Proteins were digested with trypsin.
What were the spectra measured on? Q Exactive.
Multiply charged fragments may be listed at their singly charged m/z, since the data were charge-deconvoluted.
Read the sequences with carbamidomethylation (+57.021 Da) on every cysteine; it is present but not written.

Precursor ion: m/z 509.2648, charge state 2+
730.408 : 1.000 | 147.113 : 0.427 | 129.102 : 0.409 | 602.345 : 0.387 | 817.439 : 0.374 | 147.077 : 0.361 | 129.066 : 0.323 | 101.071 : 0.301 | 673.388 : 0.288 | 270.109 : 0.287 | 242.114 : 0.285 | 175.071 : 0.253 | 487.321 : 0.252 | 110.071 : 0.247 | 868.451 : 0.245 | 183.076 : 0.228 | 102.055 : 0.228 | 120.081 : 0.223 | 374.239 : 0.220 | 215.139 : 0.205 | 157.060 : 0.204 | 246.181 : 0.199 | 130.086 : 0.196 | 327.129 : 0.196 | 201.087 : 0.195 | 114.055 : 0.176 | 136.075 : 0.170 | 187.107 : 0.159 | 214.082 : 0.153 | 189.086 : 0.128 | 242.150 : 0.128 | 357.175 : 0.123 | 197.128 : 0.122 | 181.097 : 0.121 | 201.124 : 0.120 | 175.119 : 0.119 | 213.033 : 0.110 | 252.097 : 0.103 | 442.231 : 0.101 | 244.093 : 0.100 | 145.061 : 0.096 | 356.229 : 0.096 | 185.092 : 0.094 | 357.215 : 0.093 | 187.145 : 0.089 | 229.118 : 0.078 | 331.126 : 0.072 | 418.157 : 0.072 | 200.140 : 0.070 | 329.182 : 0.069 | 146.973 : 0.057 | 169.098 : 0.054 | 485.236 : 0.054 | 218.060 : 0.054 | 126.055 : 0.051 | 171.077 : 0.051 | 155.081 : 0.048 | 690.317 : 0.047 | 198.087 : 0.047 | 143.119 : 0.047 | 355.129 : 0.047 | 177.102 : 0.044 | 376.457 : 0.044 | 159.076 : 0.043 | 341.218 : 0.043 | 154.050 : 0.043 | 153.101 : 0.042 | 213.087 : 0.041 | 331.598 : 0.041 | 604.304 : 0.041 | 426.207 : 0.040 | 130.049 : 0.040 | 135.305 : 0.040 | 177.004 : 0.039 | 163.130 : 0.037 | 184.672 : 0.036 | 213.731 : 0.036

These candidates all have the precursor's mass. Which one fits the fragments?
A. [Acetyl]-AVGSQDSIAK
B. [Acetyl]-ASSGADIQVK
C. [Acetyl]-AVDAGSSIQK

B fits best. For the b and y ions, the match counts are 4 for A, 10 for B and 2 for C.

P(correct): 0.99
Fragment matches: 101.071 = Q immonium, 114.055 = b1, 129.102 = y1-H2O, 130.086 = y1-NH3, 147.113 = y1, 183.076 = b2-H2O, 201.087 = b2, 244.093 = internal GAD, 246.181 = y2, 270.109 = b3-H2O, 327.129 = b4-H2O, 331.126 = internal SGAD, 341.218 = internal IQV, 356.229 = y3-H2O, 357.175 = internal DIQ, 357.215 = y3-NH3, 374.239 = y3, 487.321 = y4, 602.345 = y5, 673.388 = y6, 730.408 = y7, 817.439 = y8